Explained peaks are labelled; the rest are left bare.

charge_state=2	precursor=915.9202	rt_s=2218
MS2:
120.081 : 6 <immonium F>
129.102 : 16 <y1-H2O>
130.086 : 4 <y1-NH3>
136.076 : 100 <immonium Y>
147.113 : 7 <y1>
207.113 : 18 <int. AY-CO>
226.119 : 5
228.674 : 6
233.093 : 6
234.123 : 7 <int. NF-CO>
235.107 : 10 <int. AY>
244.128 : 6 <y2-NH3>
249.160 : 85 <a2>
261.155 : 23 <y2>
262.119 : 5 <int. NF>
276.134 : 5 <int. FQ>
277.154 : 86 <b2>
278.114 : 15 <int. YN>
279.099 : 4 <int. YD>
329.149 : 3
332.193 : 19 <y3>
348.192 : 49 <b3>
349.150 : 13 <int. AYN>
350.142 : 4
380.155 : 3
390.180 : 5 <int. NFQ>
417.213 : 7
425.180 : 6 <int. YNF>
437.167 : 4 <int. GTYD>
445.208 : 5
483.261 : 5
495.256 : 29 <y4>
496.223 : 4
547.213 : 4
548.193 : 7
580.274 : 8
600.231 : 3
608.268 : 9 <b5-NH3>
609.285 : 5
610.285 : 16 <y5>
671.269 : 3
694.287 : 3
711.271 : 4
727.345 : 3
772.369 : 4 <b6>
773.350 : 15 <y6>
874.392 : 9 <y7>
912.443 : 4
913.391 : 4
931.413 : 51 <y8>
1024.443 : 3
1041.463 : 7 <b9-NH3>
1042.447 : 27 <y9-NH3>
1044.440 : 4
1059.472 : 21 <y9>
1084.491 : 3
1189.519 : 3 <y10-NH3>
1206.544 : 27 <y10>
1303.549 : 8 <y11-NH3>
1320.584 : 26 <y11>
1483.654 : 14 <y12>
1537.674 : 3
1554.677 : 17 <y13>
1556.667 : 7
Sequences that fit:
#1 YLAYNFQGTYDYANK (confidence 99%)
Modifications: none
Formula: C86H115N19O26
Monoisotopic mass: 1829.8261 Da
Precursor error: -0.1 ppm
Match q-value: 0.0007
Neutral mass: 1829.826 Da
Order not fixed by the main ion series: Y1-L2

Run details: The protease here was trypsin. The peptide ions were fragmented by HCD; the mass spectrometer was Q Exactive HF.